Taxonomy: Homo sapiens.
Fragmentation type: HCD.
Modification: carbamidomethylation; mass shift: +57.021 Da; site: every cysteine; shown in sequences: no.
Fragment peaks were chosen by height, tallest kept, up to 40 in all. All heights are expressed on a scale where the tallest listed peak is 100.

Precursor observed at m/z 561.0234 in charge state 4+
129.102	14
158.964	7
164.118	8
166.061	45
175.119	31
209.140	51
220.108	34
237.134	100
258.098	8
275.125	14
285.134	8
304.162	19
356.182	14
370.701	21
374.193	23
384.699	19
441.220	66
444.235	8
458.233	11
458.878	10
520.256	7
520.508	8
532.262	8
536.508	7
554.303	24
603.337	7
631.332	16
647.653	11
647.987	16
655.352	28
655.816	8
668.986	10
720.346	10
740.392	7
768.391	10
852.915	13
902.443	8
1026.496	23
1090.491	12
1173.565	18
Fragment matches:
175.119	y1 +R
304.162	y2 +E
441.220	y3 +H
554.303	y4 +L
655.352	y5 +T
1090.491	y10
458.878	y12+++ +HF
668.986	y17+++
237.134	b2 +VH
374.193	b3 +H
720.346	b13++
1026.496	y10-CH4SO
1173.565	y11-CH4SO
356.182	b3-H2O
209.140	a2
275.125	int. HH
285.134	int. HF
532.262	int. KEHH
Putative peptide: VHHVKEHHFGSSGM[+15.9949]TLHER [very strong]
Mods: oxidation on M14; Formula: C96H145N33O28S; Error: -0.6 ppm; Backbone bonds with an ion: 10 of 18; Observed mass: 2240.064 Da